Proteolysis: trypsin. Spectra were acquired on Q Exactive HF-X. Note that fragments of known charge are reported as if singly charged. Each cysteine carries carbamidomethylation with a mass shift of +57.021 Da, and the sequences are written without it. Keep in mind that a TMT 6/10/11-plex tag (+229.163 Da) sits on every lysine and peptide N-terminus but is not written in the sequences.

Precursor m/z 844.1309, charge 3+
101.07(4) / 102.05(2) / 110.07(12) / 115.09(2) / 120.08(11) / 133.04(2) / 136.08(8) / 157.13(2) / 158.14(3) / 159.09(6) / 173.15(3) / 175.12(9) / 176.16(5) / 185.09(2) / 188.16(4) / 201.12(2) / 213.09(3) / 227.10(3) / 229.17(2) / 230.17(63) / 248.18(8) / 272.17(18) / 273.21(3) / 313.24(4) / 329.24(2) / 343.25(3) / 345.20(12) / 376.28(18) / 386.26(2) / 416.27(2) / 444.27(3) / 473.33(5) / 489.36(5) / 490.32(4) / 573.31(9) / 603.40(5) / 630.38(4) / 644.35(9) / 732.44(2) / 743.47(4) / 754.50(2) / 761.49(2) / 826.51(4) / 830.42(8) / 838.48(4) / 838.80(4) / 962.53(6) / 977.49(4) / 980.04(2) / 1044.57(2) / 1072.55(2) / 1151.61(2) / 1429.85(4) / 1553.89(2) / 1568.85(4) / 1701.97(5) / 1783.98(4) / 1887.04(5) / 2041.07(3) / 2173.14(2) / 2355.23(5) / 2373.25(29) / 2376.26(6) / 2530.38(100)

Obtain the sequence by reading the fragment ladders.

The neutral mass of the precursor (m/z 844.1309, 3+) is 2529.371 Da.

Reading from the C-terminal end, the y series starts at water plus a proton (19.018):
y1 376.28: +357.26 = K(+229.16)
y2 490.32: +114.04 = N
y3 603.40: +113.08 = L/I
y4 732.44: +129.04 = E
y6 962.53: +230.09 = a gap that may be E + T, or M + V (this step gives no order)
y 1553.89: +591.36 = an open gap
y 1887.04: +333.15 = a gap that may be F + W (this step gives no order)
From the last y ion to the intact peptide (MH+): 643.34 = an open gap

b ladder, read from the N-terminal end, beginning with a proton (1.007):
b1 345.20: +344.19 = D with the terminal +229.16
b2 444.27: +99.07 = V
b3 573.31: +129.04 = E
b4 644.35: +71.04 = A
b5 830.42: +186.07 = W
b6 977.49: +147.07 = F
b 1568.85: +591.36 = an open gap
b 2041.07: +472.22 = an open gap
Delta (MH+ - H2O - last b): 471.30 = a gap that may be K(+229.16) + N (this step gives no order)

These steps get as far as DVEAWF[591.36 Da][230.09 Da]ELNK, leaving the gaps open. L is written for L/I.

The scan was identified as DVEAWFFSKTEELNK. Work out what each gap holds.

591.36: FSK(tmt), 591.358 by calculation
230.09: TE, 230.090 by calculation
The peptide's calculated mass is 2529.372 Da.

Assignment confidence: firm
Ion assignments:
immonium E	102.05
immonium F	120.08
immonium W	159.09
intact tag	230.17
b1	345.20
y1	376.28
a2	416.27
b2	444.27
y2	490.32
b3	573.31
y3	603.40
b4	644.35
y4	732.44
b5	830.42
y6	962.53
b6	977.49
y9	1553.89
b9	1568.85
y11	1887.04
b13	2041.07
parent	2530.38